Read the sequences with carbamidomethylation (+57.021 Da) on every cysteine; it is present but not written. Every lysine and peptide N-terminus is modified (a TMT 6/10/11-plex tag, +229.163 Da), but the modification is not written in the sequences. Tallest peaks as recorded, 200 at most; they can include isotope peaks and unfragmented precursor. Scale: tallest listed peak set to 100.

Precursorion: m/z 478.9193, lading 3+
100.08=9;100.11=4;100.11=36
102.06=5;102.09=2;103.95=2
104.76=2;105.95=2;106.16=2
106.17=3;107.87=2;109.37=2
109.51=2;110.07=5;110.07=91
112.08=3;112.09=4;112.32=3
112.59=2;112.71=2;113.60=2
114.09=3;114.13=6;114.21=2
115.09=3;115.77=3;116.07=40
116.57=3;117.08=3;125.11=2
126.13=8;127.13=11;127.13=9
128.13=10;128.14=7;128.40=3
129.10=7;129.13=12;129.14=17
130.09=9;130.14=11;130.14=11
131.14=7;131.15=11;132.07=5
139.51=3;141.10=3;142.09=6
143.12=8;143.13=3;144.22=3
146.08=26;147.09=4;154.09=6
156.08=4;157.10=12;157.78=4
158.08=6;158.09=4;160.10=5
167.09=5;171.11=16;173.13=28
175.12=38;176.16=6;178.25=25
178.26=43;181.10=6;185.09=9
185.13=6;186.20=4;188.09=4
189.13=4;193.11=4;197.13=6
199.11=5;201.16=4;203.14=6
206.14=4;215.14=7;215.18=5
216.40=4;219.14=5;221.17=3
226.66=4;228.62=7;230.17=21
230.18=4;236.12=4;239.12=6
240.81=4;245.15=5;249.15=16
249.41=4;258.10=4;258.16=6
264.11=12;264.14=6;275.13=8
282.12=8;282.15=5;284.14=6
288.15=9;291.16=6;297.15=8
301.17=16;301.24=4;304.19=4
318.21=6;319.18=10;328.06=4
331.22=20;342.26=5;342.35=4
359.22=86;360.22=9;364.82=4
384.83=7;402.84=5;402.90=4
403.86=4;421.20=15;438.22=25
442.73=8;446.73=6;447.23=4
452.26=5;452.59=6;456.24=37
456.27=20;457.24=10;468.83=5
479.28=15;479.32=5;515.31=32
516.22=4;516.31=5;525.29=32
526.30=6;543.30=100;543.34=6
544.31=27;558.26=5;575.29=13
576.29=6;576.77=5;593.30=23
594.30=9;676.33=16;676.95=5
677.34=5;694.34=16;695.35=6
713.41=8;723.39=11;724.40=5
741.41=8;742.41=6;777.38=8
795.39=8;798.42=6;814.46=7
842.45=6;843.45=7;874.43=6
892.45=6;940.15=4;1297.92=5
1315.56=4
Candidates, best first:
#1 EPSPTTHH(ox)QR, very weak, 35%
#2 other, moderate, 65%
Peak annotations:
175.12: y1
456.24: y3
228.62: y3++
593.30: y4
297.15: y4++
694.34: y5
795.39: y6
892.45: y7
446.73: y7++
359.22: b1
456.27: b2
543.30: b3
741.41: b5
842.45: b6
158.09: y1-NH3
438.22: y3-H2O
575.29: y4-H2O
676.33: y5-H2O
777.38: y6-H2O
874.43: y7-H2O
525.29: b3-H2O
723.39: b5-H2O
331.22: a1
515.31: a3
713.41: a5
814.46: a6
157.10: int(PS-CO)
171.11: int(PT-CO)
181.10: int(PT-H2O)
185.09: int(PS)
199.11: int(PT)
239.12: int(TH)
264.14: int(PSP-H2O)
282.12: int(H(ox)Q)
282.15: int(PSP)
102.06: imm. E
110.07: imm. H
112.09: imm. R-NH3
230.17: tag ion
126.13: tag reporter
127.13: tag reporter
127.13: tag reporter
128.13: tag reporter
128.14: tag reporter
129.13: tag reporter
129.14: tag reporter
130.14: tag reporter
130.14: tag reporter
131.14: tag reporter
131.15: tag reporter
360.22: b1 M+1
447.23: y7++ M+1
457.24: y3 M+1
516.31: a3 M+1
526.30: b3-H2O M+1
544.31: b3 M+1
576.29: y4-H2O M+1
594.30: y4 M+1
677.34: y5-H2O M+1
695.35: y5 M+1
724.40: b5-H2O M+1
742.41: b5 M+1

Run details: The specimen is from Desulfitobacterium hafniense DCB-2. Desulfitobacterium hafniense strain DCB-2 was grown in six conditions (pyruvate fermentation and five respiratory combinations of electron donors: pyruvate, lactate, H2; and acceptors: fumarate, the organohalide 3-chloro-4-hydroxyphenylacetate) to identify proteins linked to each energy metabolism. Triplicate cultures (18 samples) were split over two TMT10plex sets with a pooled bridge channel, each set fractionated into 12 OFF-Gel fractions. Experimental condition: strain: DCB-2; material: cells; extract: OFF-Gel peptide fraction; fraction: 10. Protease for the digest: trypsin. These are HCD spectra acquired on Orbitrap Fusion Lumos.